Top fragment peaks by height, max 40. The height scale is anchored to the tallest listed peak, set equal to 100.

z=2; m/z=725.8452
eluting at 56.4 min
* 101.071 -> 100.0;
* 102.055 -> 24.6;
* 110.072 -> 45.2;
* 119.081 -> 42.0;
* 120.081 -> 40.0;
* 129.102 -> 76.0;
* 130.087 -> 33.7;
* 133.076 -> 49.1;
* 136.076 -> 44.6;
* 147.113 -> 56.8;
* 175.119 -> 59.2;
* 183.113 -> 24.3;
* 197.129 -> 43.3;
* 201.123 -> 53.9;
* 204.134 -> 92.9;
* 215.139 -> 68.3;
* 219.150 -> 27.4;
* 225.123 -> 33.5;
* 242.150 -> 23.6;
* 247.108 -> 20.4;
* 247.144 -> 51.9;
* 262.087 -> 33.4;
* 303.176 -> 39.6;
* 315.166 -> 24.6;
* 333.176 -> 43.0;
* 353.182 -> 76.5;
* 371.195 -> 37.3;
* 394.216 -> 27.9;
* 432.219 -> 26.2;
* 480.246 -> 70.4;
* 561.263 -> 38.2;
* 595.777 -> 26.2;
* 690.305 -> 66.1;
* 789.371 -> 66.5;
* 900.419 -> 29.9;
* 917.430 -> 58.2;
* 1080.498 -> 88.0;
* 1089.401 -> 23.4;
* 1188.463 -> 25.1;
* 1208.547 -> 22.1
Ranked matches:
- ELQYQVEEEQR | firm
PTMs: none
Monoisotopic mass: 1449.6736 Da
Share of listed intensity explained: 51%
Cleavages seen: 9 of 10
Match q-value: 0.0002
Protein match: MYOsin heavy chain structural genes (myo-5, Q21000)
Position in protein: 1662-1672
Protein's organism: Caenorhabditis elegans
Precursor neutral mass: 1449.676 Da
Order taken from the database: E1-L2
Identified fragments:
101.071	immonium Q
102.055	a1+
136.076	immonium Y
175.119	y1+
215.139	a2+
225.123	b2-H2O+
242.150	internal-LQ
303.176	y2+
353.182	b3-H2O+
371.195	b3+
432.219	y3+
561.263	y4+
595.777	y9-H2O++
690.305	y5+
789.371	y6+
900.419	y7-NH3+
917.430	y7+
1080.498	y8+
1208.547	y9+

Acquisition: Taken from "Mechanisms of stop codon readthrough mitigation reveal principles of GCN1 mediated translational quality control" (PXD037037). The study covers Caenorhabditis elegans and Homo sapiens. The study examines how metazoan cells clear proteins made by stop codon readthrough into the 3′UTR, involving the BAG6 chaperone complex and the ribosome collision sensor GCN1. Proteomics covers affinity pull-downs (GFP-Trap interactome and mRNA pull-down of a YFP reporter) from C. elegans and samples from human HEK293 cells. Protein cleavage by trypsin. How were the spectra acquired? On Q Exactive HF, using HCD.